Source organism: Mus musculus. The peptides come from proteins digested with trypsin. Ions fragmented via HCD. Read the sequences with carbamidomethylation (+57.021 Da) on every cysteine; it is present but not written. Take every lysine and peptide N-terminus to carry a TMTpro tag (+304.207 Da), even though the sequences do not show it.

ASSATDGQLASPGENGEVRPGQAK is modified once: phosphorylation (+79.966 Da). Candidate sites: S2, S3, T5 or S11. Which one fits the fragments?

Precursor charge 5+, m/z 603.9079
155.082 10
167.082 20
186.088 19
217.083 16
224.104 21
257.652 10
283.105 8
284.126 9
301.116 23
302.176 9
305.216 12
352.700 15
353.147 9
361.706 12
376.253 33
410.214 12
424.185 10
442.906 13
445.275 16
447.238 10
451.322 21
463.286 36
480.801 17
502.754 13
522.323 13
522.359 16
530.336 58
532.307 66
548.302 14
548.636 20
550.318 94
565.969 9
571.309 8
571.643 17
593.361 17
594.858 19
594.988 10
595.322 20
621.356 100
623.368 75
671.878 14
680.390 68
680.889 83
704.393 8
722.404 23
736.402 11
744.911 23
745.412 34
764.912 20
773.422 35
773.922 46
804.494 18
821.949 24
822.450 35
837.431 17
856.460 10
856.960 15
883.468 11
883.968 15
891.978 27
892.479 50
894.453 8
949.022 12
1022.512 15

The site of modification is S11; the peptide is ASSATDGQLAS[Phospho]PGENGEVRPGQAK. ion(s): b5 at 722.404, b6 at 837.431 and b8 at 1022.512 | fits: S11 | does not fit: T5. Modification at S11 explains b3 at 550.318, b4 at 621.356 and b5 at 722.404; modification at S3 does not. With the modification on S11 there is a fit to b2 at 463.286, b3 at 550.318 and b4 at 621.356; with it on S2 there is not.

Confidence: 99%
Peak assignments:
int. PG 155.082
int. GQ 186.088
int. TD 217.083
int. PGE 284.126
int. DGQ 301.116
cleaved tag 305.216
b1 376.253
b2-H2O 445.275
y1 451.322
b2 463.286
y6²⁺ 480.801
a3 522.323
y2 522.359
y7²⁺ 530.336
b3-H2O 532.307
y13³⁺ 548.302
y13³⁺ iso1 548.636
b3 550.318
a4 593.361
y8²⁺ 594.858
b4 621.356
y9²⁺ 623.368
y10-NH3²⁺ 671.878
y10²⁺ 680.390
y10²⁺ iso1 680.889
b5-H2O 704.393
b5 722.404
y11-NH3²⁺ 736.402
y11²⁺ 744.911
y11²⁺ iso1 745.412
y12-NH3²⁺ 764.912
y12²⁺ 773.422
y12²⁺ iso1 773.922
y5 804.494
y13²⁺ 821.949
y13²⁺ iso1 822.450
b6 837.431
y14-H3PO4²⁺ 856.460
y14-H3PO4²⁺ iso1 856.960
y15-H3PO4²⁺ 891.978
y15-H3PO4²⁺ iso1 892.479
b7 894.453
b8 1022.512